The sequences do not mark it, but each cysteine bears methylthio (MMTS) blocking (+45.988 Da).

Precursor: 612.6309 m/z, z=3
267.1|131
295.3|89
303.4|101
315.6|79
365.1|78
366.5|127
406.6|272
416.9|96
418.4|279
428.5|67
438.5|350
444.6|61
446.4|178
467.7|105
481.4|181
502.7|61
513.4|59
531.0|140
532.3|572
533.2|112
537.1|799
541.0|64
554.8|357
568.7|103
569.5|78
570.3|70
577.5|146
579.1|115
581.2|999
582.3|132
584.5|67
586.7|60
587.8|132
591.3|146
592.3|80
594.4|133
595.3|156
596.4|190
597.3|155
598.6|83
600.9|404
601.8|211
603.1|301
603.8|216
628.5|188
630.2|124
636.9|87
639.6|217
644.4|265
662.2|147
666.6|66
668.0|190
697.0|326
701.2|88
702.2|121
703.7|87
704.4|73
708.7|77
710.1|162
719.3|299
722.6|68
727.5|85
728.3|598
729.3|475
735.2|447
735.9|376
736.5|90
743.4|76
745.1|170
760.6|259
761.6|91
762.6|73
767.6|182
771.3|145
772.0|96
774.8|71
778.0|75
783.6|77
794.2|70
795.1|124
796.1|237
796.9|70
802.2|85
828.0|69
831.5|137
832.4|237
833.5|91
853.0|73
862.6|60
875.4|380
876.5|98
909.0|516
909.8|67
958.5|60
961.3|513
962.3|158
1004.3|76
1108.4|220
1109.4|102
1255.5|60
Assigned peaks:
581.2	y5
728.3	y6 +F
875.4	y7 +F
438.5	y7++
1004.3	y8 +E
502.7	y8++
587.8	y10++ +GL
735.9	y13++ +PQA
771.3	y14++ +A
591.3	b5
662.2	b6 +A
719.3	b7 +G
832.4	b8 +L
416.9	b8++
961.3	b9 +E
481.4	b9++
554.8	b10++ +F
1255.5	b11 +F
628.5	b11++
710.1	b12++ +Y
767.6	b13++ +D
796.1	b14++ +G
831.5	b15++ +A
267.1	a2
582.3	y5 13C
833.5	b8 13C
876.5	y7 13C
962.3	b9 13C
Sequence: FFAPQAGLEFFYDGAR
Assignment confidence: firm
Modified residues: none
Mass error: +1.6 ppm

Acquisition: Material from Bemisia tabaci was analysed. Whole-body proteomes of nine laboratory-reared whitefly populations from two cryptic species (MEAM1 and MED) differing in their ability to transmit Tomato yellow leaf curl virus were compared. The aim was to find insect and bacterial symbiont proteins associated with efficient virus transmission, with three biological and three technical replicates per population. Recorded for this sample: material: whole adult insects; medium: cotton seedlings. The protease here was trypsin. The mass spectrometer was LTQ Orbitrap Velos. Expect fragment mass errors of up to 0.5 m/z.